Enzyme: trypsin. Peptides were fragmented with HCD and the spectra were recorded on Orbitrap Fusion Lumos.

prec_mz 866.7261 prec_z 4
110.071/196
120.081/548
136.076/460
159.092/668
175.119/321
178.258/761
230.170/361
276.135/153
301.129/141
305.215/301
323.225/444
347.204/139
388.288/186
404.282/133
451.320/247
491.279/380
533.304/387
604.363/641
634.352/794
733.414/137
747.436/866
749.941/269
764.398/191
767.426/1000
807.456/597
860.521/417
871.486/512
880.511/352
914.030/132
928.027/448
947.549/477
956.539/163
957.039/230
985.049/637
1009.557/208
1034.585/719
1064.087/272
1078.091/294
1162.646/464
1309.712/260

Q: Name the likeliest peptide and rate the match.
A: [+304.2071]-ADLYLEGK[+304.2071]DQLGGWFQSSLLTSVATR
Certainty: 0.99

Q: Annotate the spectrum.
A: b_4 767.426, y_7 747.436, y_6 634.352, y_10 1034.585, immonium W 159.092, b_3 604.363, b_13++ 985.049, b_9++ 807.456, immonium F 120.081, b_10++ 871.486, y_9 947.549, y_11 1162.646, immonium Y 136.076, b_11++ 928.027, y_8 860.521, y_5 533.304, b_2 491.279, b_5 880.511, y_1 175.119, cleaved tag 305.215, b_14++ 1078.091, b_8++ 749.941, y_12 1309.712, b_12++ isotope 957.039, b_6 1009.557, b_12++ 956.539, int. FQ 276.135, int. GGW 301.129, y_3 347.204, int. GK[+304.2071]DQ 733.414